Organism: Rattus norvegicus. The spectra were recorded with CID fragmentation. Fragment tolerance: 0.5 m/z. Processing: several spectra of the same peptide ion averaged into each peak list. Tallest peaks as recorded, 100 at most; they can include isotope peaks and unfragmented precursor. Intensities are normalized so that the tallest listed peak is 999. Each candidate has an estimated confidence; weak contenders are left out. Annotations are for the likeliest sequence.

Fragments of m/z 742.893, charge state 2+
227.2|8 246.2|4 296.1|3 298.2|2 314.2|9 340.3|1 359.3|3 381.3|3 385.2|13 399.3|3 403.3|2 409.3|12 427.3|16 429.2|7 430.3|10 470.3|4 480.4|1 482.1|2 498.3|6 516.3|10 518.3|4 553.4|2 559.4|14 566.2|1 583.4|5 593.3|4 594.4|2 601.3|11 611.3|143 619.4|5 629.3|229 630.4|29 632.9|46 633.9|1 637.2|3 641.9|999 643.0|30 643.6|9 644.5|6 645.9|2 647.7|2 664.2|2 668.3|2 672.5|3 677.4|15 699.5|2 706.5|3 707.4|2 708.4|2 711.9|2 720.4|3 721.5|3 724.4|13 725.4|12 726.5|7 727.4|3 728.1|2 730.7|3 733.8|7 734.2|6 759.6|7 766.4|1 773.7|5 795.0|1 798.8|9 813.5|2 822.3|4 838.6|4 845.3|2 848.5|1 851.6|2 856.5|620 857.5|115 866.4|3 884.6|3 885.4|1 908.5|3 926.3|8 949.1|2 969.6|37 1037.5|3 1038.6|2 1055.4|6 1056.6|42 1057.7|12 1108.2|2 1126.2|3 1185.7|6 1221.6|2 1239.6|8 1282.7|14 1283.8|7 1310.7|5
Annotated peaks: 611.3 is b6-H2O | 629.3 is b6 | 630.4 is b6 M+1 | 632.9 is y12-H2O++ | 641.9 is y12++ | 856.5 is y8 | 857.5 is y8 M+1 | 969.6 is y9 | 1056.6 is y10 | 1057.7 is y10 M+1
Possible sequences:
1. MAPESIPSLEALAR | confident
Chemical formula: C64H109N17O21S | Theoretical neutral mass: 1483.7705 Da | Share of listed intensity explained: 84% | Backbone bonds with an ion: 4 of 13 | From protein: Surfactant protein C (Sftpc, P11685) | Location: 127-140 | Order not shown by the fragments: M1-A2, P3-E4, P7-R14